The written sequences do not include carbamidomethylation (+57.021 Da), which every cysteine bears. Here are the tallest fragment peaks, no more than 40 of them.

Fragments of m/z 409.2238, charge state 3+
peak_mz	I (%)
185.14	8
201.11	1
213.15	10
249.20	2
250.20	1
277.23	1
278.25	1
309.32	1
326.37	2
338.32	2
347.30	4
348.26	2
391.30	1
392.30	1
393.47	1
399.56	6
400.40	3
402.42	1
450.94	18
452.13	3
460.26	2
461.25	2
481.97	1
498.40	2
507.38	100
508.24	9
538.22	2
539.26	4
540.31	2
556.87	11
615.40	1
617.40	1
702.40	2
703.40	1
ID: IVLPENFHEK 0.99
Theoretical neutral mass: 1224.6503 Da; Bonds covered: 3 of 9; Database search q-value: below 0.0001
Peak annotations:
507.38: y8++
450.94: y7++
556.87: y9++
213.15: b2
185.14: a2
498.40: y8-H2O++

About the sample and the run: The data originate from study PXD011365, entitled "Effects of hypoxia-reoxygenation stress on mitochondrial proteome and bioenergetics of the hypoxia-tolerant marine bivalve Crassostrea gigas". Organism of origin: Magallana gigas. Digest: trypsin. Fragment masses are of low resolution, good to about 0.5 m/z.